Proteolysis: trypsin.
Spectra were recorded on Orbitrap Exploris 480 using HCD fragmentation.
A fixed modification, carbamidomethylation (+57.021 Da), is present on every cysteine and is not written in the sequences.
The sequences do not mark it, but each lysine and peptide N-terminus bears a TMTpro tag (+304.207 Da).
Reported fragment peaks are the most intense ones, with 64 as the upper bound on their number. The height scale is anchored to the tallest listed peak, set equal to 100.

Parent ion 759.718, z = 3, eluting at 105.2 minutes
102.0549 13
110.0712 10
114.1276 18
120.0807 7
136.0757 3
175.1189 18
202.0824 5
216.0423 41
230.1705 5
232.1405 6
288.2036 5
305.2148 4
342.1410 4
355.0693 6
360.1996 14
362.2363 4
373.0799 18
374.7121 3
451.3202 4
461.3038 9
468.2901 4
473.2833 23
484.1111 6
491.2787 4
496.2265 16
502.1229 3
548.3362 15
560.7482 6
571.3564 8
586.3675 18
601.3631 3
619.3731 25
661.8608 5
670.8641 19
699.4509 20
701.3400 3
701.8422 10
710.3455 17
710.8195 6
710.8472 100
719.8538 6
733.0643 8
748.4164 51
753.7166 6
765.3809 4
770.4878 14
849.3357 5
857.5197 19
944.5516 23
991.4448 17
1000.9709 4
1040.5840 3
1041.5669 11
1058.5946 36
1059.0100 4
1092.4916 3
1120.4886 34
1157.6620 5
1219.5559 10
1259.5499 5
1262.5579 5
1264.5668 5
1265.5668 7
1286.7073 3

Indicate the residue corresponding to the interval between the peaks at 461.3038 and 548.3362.
The spacing of 87.0324 matches serine (S), whose residue mass is 87.0320.

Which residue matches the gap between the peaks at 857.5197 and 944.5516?
Delta = 87.0319; match: serine (S) (residue mass 87.0320).

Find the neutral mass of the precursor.
The value is 2276.132 Da, the product of (m/z − 1.00728) and 3.

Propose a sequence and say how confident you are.
GVSAEY[Phospho]EVNSSALLLQGR
ID confidence: 99%

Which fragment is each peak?
102.0549 -> Imm-E, 136.0757 -> Imm-Y, 175.1189 -> y1, 202.0824 -> int. NS, 216.0423 -> Imm-Y(ph), 232.1405 -> y2, 305.2148 -> whole tag, 355.0693 -> int. EY[Phospho]-H2O, 360.1996 -> y3, 362.2363 -> b1, 373.0799 -> int. EY[Phospho], 461.3038 -> b2, 473.2833 -> y4, 484.1111 -> int. EY[Phospho]E-H2O, 502.1229 -> int. EY[Phospho]E, 548.3362 -> b3, 586.3675 -> y5, 601.3631 -> b4-H2O, 619.3731 -> b4, 699.4509 -> y6, 748.4164 -> b5, 753.7166 -> p-H2O+++, 770.4878 -> y7, 857.5197 -> y8, 944.5516 -> y9, 991.4448 -> b6, 1040.5840 -> y10-H2O, 1041.5669 -> y10-NH3, 1058.5946 -> y10, 1092.4916 -> a7, 1120.4886 -> b7, 1157.6620 -> y11, 1219.5559 -> b8, 1286.7073 -> y12

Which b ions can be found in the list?
b1, b2, b3, b4, b5, b6, b7 and b8.

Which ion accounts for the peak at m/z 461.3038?
It is b2 at m/z 461.3038: the first 2 residues (GV), charge 1+.

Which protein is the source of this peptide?
Protein Shroom3 (SHROOM3, Q8TF72), residues 316 to 333.

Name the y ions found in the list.
y1, y2, y3, y4, y5, y6, y7, y8, y9, y10, y11 and y12.